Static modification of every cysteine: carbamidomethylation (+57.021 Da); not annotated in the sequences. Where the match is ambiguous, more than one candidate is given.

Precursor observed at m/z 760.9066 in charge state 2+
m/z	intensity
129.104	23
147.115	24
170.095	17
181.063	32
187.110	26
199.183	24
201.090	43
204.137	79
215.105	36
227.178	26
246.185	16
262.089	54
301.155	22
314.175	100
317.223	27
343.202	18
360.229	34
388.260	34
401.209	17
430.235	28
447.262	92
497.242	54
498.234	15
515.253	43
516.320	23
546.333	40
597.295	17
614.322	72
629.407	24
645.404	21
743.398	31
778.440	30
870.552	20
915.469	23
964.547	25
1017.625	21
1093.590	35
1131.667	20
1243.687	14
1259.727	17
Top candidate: NM(ox)QNFQLLQAIGK
ID confidence: 99%
Elemental formula: C66H109N19O20S | Monoisotopic mass: 1519.7817 Da | Precursor mass error: +11.1 ppm | Explained intensity: 30% | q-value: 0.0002 | Precursor neutral mass: 1519.799 Da
Fragment ions: {"147.115": "y1", "204.137": "y2", "317.223": "y3", "388.260": "y4", "516.320": "y5", "629.407": "y6", "870.552": "y8", "1017.625": "y9", "1131.667": "y10", "1259.727": "y11", "262.089": "b2", "129.104": "y1-H2O", "187.110": "y2-NH3"}
Likely interfering peptide: AELIESVATSTGLTK [z=2] - b2 201.090, b3 314.175, y8 778.440, y10 964.547, y11 1093.590

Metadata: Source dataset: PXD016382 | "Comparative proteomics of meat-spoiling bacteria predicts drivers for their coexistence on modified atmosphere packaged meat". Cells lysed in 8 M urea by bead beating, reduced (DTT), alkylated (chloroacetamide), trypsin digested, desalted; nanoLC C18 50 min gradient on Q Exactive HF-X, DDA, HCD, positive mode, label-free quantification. The digesting enzyme was trypsin. Data were collected with HCD fragmentation on Q Exactive HF-X.